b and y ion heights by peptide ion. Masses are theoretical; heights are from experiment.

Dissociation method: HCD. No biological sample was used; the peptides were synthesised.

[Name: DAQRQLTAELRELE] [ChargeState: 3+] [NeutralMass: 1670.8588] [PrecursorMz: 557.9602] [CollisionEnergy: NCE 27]
|Product m/z|Relative|annotation|
|:-:|:-:|:-:|
|148.060|44.87|y(1)|
|187.071|14.75|b(2)|
|261.145|7.95|y(2)|
|300.148|21.31|b(5)^2|
|315.130|1.90|b(3)|
|330.190|1.89|y(5)^2|
|356.690|25.10|b(6)^2|
|394.711|3.30|y(6)^2|
|407.214|58.15|b(7)^2|
|430.230|9.28|y(7)^2|
|442.733|13.85|b(8)^2|
|471.231|9.53|b(4)|
|480.753|6.43|y(8)^2|
|507.254|6.59|b(9)^2|
|546.288|36.47|y(4)|
|599.290|38.96|b(5)|
|641.847|9.64|b(11)^2|
|659.372|59.28|y(5)|
|679.375|13.79|y(11)^2|
|706.368|48.00|b(12)^2|
|712.374|42.02|b(6)|
|743.405|38.31|y(12)^2|
|762.910|71.53|b(13)^2|
|778.923|2.51|y(13)^2|
|788.415|66.80|y(6)|
|813.421|24.39|b(7)|
|859.452|100.00|y(7)|
|884.458|12.46|b(8)|
|960.500|52.34|y(8)|
|1013.501|6.20|b(9)|
|1073.584|2.62|y(9)|

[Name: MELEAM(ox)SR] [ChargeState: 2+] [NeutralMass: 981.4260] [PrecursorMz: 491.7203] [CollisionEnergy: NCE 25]
|Product m/z|Relative|annotation|
|:-:|:-:|:-:|
|175.119|8.69|y(1)|
|261.090|82.52|b(2)|
|262.151|4.89|y(2)|
|361.679|17.29|y(6)^2|
|374.174|12.27|b(3)|
|409.186|7.53|y(3)|
|480.223|31.71|y(4)|
|609.266|54.64|y(5)|
|722.350|100.00|y(6)|
|851.393|27.73|y(7)|

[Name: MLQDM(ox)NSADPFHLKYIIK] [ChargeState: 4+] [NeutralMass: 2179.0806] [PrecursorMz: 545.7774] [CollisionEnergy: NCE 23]
|Product m/z|Relative|annotation|
|:-:|:-:|:-:|
|147.113|3.88|y(1)|
|187.144|1.80|y(3)^2|
|245.132|15.99|b(2)|
|260.197|2.12|y(2)|
|373.190|5.11|b(3)|
|386.906|5.20|y(9)^3|
|425.248|3.16|y(10)^3|
|448.927|1.75|y(11)^3|
|457.795|2.14|y(7)^2|
|477.938|4.37|y(12)^3|
|488.217|8.92|b(4)|
|515.952|2.17|y(13)^3|
|564.964|2.69|y(14)^3|
|579.855|81.74|y(9)^2|
|603.306|4.76|y(15)^3|
|635.253|7.64|b(5)|
|637.369|61.28|y(10)^2|
|640.971|6.27|b(16)^3|
|645.993|15.26|y(16)^3|
|672.887|100.00|y(11)^2|
|683.687|8.44|y(17)^3|
|716.403|26.27|y(12)^2|
|749.296|7.79|b(6)|
|773.425|15.60|y(13)^2|
|777.523|1.35|y(6)|
|836.328|4.40|b(7)|
|904.456|1.28|y(15)^2|
|914.582|0.94|y(7)|